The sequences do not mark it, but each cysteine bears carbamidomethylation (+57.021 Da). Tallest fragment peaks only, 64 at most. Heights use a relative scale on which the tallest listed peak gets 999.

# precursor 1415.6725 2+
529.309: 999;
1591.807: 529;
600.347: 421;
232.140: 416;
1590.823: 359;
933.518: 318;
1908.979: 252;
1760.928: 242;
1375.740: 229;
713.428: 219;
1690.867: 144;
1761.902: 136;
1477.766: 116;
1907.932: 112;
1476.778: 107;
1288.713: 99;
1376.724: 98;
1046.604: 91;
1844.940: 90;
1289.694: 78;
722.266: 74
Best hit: AAYDDADTVM[Oxidation]AVNTSGGEIGYLAPTVGR
Est. probability: 50%
Next best: AAYDDADTVM[Oxidation]AVNTSGGQIGYLAPTVGR picked at isotope +1 (40%)
Observed mass: 2829.330 Da
Peaks accounted for (first sequence): y(2) (232.140), y(5) (529.309), y(6) (600.347), y(7) (713.428), b(7) (722.266), y(9) (933.518), y(10) (1046.604), y(13) (1289.694), y(14) (1376.724), y(15) (1477.766), y(16) (1591.807), y(17) (1690.867), y(18) (1761.902), y(19) (1908.979)

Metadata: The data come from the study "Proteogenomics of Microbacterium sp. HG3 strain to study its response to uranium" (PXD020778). The sample comes from Microbacterium sp. Sample details: strain: HG3. Peptides were produced with trypsin as the protease. The spectra were recorded on Q Exactive HF.